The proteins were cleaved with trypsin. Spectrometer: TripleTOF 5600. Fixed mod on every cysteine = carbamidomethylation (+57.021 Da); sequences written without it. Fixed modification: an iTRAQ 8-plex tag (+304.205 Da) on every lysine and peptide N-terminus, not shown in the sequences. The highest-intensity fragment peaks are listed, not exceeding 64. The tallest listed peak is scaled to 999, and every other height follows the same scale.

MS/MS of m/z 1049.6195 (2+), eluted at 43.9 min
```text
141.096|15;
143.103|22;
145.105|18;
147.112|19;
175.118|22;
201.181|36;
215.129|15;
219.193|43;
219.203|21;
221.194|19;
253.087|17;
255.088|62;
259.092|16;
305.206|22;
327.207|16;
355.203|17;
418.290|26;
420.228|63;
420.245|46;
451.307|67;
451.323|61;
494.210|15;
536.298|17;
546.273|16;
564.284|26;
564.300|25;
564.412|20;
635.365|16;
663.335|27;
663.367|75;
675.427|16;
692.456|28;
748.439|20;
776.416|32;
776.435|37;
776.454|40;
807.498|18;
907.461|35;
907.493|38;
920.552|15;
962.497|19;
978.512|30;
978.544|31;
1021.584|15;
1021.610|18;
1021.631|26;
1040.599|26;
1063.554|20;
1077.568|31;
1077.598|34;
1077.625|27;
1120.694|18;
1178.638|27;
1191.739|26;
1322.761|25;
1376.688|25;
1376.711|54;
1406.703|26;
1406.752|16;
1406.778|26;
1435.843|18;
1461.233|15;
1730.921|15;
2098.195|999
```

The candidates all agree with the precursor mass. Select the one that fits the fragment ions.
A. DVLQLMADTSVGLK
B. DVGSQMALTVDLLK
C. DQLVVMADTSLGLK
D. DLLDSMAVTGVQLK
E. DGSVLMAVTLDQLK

E; DGSVLMAVTLDQLK.

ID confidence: 0.99
Fragment matches: b4 (663.367), y1 (451.323), b1 (420.245), b5 (776.454), b6 (907.493), b8 (1077.598), b7 (978.512), y3 (692.456), b9 (1178.638), y8 (1191.739), precursor-H2O^2 (1040.599), b3 (564.300), y9 (1322.761), y2 (564.412), y4 (807.498), y10 (1435.843), y7 (1120.694), y6 (1021.610), a3 (536.298), b3-H2O (546.273), y3-NH3 (675.427), b11 (1406.752)